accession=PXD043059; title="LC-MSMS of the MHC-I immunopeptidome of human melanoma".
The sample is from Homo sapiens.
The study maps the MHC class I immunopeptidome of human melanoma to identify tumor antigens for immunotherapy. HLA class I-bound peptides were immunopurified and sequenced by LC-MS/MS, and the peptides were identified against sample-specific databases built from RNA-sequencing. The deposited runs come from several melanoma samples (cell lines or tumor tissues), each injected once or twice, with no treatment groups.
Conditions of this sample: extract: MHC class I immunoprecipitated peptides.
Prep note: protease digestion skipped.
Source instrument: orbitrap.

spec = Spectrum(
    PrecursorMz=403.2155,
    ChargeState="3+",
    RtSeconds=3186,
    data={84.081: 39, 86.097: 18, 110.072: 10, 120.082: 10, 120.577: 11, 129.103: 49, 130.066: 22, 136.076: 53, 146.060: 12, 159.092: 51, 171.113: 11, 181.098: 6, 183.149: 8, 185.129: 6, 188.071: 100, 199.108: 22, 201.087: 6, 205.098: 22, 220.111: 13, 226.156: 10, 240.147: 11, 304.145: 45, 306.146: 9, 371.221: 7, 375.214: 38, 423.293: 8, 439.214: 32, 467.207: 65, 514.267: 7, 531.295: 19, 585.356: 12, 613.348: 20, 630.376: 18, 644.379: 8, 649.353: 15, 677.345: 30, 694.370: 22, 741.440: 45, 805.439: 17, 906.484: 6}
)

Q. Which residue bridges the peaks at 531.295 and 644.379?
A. The interval measures 113.084 and matches leucine or isoleucine (L/I), residue mass 113.084.

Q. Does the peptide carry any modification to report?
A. Yes, record oxidation on M2.

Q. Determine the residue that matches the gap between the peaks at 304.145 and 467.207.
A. The difference is 163.062, which corresponds to tyrosine (Y), residue mass 163.063.

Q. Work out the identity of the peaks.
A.
205.098,y1
306.146,y2
531.295,y4
644.379,y5
741.440,y6
371.221,y6^2+
304.145,b2
467.207,b3
677.345,b5
805.439,b6
514.267,y4-NH3
240.147,b2-CH4SO
613.348,b5-CH4SO
439.214,a3
649.353,a5
171.113,internal PT-CO
181.098,internal PT-H2O
199.108,internal PT
226.156,internal KP
84.081,Imm-K-NH3
86.097,Imm-L/I
136.076,Imm-Y
159.092,Imm-W

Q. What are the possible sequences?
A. RM[Oxidation]YPLKPTW, 99%